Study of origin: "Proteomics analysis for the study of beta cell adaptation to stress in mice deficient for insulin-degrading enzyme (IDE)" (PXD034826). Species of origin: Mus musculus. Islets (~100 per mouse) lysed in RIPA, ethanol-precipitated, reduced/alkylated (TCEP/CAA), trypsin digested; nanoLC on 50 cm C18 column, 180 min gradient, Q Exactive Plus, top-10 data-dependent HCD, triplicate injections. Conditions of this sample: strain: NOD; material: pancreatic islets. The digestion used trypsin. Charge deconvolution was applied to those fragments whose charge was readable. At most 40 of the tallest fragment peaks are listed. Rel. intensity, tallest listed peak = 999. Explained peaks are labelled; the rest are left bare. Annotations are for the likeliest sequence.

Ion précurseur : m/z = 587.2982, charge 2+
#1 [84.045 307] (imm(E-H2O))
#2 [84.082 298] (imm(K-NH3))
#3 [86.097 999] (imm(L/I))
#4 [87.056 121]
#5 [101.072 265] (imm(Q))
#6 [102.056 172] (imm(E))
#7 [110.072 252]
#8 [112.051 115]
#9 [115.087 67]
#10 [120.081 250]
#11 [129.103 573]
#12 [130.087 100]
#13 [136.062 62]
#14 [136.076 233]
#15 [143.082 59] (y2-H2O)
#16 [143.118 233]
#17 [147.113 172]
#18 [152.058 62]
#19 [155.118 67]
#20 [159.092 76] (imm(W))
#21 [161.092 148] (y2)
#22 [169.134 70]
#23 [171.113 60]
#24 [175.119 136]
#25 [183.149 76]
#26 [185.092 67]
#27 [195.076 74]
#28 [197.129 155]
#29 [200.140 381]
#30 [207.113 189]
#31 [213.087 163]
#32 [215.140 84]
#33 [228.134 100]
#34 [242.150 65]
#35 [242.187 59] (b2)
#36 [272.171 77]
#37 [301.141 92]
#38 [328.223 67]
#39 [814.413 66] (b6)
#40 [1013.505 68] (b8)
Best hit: KLWEEQQAAA, 0.55; something else, 0.45
Neutral mass: 1172.582 Da